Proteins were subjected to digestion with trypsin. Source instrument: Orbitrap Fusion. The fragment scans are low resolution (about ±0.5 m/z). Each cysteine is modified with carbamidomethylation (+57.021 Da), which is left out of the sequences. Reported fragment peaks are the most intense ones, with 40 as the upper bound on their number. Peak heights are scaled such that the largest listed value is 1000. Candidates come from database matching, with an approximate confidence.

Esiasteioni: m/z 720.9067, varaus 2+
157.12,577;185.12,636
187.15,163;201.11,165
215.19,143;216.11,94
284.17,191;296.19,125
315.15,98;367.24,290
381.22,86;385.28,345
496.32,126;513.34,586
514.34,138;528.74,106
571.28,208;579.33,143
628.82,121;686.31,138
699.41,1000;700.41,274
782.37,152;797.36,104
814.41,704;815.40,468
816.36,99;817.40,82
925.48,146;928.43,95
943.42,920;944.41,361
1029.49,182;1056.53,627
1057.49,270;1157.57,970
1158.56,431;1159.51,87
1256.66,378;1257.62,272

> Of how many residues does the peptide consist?
Length: 13 residues.

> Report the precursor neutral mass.
By the relation M = (m/z − 1.00728) × 2, M is 1439.799 Da.

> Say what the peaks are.
157.12 → a2
185.12 → b2
284.17 → b3
367.24 → b4-H2O
385.28 → b4
496.32 → y4-NH3
513.34 → y4
514.34 → y4 isotope
528.74 → y9++
579.33 → y10++
628.82 → y11++
699.41 → y6
700.41 → y6 isotope
797.36 → y7-NH3
814.41 → y7
815.40 → y7 isotope
925.48 → y8-H2O
928.43 → b9
943.42 → y8
944.41 → y8 isotope
1056.53 → y9
1057.49 → y9 isotope
1157.57 → y10
1158.56 → y10 isotope
1256.66 → y11
1257.62 → y11 isotope

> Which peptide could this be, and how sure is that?
1) AIVTLEDGEPIRK (high, 99%)

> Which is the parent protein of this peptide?
Large ribosomal subunit protein uL23 (rplW, Q110A9), residues 83 to 95.

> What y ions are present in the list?
y4, y6, y7, y8, y9, y10 and y11.

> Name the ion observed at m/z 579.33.
Peak m/z 579.33 -> y10++: the last 10 residues (TLEDGEPIRK), charge 2+.